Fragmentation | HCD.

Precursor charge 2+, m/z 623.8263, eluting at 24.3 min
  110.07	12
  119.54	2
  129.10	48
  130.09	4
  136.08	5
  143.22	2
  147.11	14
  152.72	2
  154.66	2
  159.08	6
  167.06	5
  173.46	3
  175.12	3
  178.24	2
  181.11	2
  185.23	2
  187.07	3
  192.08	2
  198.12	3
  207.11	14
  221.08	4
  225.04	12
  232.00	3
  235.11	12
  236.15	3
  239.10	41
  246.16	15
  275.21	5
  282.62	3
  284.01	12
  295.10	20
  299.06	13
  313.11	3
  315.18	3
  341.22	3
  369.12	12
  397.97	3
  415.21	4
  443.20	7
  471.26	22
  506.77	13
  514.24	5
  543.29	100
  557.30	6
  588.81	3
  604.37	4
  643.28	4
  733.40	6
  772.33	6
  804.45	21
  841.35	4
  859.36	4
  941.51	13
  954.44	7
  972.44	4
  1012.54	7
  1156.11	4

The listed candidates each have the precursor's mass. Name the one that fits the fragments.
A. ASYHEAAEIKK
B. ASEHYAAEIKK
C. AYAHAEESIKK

Answer: C

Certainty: confident, 99%
Explained peaks: 110.07 H immonium; 129.10 y1-H2O; 130.09 y1-NH3; 136.08 Y immonium; 147.11 y1; 207.11 a2; 235.11 b2; 275.21 y2; 415.21 a4; 443.20 b4; 471.26 y8++; 506.77 y9++; 514.24 b5; 604.37 y5; 643.28 b6; 733.40 y6; 772.33 b7; 804.45 y7; 841.35 b8-H2O; 859.36 b8; 941.51 y8; 954.44 b9-H2O; 972.44 b9; 1012.54 y9